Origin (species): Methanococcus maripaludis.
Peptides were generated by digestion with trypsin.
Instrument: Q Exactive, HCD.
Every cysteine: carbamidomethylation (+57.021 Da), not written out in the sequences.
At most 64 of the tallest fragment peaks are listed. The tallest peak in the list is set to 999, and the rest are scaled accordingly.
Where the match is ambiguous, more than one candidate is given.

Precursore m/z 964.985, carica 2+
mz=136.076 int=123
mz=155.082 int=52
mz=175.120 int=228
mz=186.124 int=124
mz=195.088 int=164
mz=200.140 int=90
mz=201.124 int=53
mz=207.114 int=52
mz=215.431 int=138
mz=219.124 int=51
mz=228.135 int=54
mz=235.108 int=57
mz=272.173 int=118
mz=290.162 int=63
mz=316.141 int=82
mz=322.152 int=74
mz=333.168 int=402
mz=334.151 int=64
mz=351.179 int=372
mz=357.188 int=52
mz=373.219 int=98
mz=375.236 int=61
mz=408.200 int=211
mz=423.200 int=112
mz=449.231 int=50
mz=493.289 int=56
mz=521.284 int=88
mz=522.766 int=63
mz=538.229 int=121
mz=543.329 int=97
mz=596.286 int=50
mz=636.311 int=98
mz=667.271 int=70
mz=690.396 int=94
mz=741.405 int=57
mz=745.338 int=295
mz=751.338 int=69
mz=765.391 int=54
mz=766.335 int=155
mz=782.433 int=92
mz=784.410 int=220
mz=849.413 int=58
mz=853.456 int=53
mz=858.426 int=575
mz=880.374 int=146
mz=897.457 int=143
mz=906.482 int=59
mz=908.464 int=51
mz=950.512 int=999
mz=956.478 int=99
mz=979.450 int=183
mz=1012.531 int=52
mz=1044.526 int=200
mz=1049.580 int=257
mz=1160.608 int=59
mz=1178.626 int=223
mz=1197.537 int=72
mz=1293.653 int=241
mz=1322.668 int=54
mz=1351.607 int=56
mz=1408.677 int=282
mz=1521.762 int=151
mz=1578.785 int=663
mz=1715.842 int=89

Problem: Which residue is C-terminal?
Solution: Arginine, i.e. R.

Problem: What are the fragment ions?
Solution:
136.076 → immonium Y
175.120 → y1
186.124 → a2
195.088 → int. HG
272.173 → y2
333.168 → b3-H2O
334.151 → b3-NH3
351.179 → b3
373.219 → y3
408.200 → b4
423.200 → int. HGLD
493.289 → a5
521.284 → b5
543.329 → y5
636.311 → b6
690.396 → y6
751.338 → b7
849.413 → y15-H2O++
853.456 → y7
858.426 → y15++
880.374 → b8
950.512 → y8
979.450 → b9
1049.580 → y9
1160.608 → y10-H2O
1178.626 → y10
1293.653 → y11
1408.677 → y12
1521.762 → y13
1578.785 → y14
1715.842 → y15

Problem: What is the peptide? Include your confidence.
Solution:
1. NVHGLDDEVPYFGITPR 0.99

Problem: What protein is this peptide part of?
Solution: Formylmethanofuran dehydrogenase subunit A (HNP85_000958, A0A8T4CRB0), residues 193 to 209 (other genes whose proteins hold it: 9).

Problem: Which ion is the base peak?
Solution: The identity of the m/z 950.512 peak is y8: the last 8 residues (PYFGITPR), charge 1+.

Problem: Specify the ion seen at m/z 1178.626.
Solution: The annotation at m/z 1178.626 is y10, which stands for the last 10 residues (EVPYFGITPR), charge 1+.

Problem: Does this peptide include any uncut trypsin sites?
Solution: There are none.